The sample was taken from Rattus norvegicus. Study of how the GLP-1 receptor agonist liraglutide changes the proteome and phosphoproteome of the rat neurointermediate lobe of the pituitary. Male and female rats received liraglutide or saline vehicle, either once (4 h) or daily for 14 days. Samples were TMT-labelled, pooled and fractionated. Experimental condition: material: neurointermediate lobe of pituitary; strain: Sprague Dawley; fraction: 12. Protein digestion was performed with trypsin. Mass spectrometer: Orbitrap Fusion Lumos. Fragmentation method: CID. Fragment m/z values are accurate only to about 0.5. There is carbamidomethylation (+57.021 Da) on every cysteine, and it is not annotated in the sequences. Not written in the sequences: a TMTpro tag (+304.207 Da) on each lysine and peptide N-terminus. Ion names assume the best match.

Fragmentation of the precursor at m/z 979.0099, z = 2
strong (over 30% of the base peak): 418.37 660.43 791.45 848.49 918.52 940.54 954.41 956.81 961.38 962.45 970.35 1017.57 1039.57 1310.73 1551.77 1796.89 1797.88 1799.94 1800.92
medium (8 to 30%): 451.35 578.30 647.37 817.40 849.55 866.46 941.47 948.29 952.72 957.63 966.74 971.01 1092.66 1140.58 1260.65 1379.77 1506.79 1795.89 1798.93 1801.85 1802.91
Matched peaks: 647.37 y5 | 817.40 y7 | 918.52 y8 | 940.54 b5 | 941.47 b5 M+1 | 970.35 prec-H2O^2 | 1017.57 y9 | 1039.57 b6 | 1140.58 b7 | 1260.65 y11 | 1310.73 b9 | 1551.77 y13
First choice: TYQNEVTGLWTQGR (prob. 90%)
Mods: only the fixed ones | Elemental formula: C80[13C]7H134N22[15N]2O27 | Share of listed intensity explained: 33% | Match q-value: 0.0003 | Measured neutral mass: 1956.005 Da